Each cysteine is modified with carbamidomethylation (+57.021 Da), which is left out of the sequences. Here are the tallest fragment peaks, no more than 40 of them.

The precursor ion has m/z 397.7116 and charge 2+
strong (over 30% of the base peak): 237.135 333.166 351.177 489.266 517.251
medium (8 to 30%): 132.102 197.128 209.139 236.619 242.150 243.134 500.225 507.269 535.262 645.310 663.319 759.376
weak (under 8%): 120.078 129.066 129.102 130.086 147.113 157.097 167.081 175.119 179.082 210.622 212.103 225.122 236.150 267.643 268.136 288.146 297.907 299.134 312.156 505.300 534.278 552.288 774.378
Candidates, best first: {"HVNPSQL": "probable, 95%"}
Molecular formula: C34H55N11O11
Calculated monoisotopic mass: 793.4083 Da
Share of listed intensity explained: 69%
Bond coverage: 4 of 6
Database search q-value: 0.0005
Taxon: Plasmodium falciparum
Observed mass: 793.409 Da
Stretches of unproven order: H1-V2, P4-S5
Marked peaks: b5-H2O 517.251 | b3 351.177 | b3-H2O 333.166 | b2 237.135 | y2-NH3 243.134 | y2-H2O 242.150 | y1 132.102 | b5 535.262 | a2 209.139 | a5 507.269 | b6-H2O 645.310 | b6 663.319 | b5++ 268.136 | NP internal 212.103 | NPS internal 299.134

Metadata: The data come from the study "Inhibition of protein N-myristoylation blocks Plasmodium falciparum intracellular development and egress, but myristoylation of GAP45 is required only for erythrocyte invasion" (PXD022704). The analysed material came from Plasmodium falciparum 3D7. Protease used: trypsin. The peptides were measured on Q Exactive.